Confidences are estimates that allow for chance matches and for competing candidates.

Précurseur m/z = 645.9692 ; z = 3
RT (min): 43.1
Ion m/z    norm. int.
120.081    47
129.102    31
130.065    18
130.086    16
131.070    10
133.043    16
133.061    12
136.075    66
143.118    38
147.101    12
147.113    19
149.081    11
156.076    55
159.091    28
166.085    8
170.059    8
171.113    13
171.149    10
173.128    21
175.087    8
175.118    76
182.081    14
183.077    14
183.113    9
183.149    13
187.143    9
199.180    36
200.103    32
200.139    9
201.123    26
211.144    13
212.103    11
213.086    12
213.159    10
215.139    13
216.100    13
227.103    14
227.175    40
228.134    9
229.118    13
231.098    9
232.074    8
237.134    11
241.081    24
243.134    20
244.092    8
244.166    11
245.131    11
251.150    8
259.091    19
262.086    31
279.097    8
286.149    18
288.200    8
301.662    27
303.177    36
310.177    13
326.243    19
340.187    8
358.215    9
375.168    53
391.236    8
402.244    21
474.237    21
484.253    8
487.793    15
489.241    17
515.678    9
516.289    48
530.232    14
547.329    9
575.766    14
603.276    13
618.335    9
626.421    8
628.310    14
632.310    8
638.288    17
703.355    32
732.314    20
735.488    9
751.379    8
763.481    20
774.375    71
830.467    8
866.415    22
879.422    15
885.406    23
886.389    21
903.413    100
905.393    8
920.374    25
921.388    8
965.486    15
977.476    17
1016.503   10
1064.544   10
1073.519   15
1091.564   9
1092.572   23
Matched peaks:
  175.118 y1
  303.177 y2
  402.244 y3
  516.289 y4
  774.375 y6
  903.413 y7
  1016.503 y8
  1073.519 y9
  262.086 b2
  375.168 b3
  474.237 b4
  603.276 b5
  732.314 b6
  920.374 b8
  286.149 y2-NH3
  628.310 y5-NH3
  885.406 y7-H2O
  886.389 y7-NH3
Match: M[+15.9949]NLVEEMGIEEENVQR [90%]
Modifications: oxidation on M1
Chemical formula: C78H130N22O31S2
Error: +7.4 ppm
Explained intensity: 32%
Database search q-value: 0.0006
Protein match: Probasin (Pbsn, O08976)
Location: 146-161
Protein's organism: Mus musculus
Specificity: one end was not made by the enzyme

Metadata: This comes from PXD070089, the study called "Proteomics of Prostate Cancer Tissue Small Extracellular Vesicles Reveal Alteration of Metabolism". Sample organism: Mus musculus. Sample conditions: material: prostate tissue small extracellular vesicles; extract: ultracentrifugation with iodixanol density cushion. Cleaved with trypsin. Fragment spectra were generated by HCD and measured on Q Exactive HF.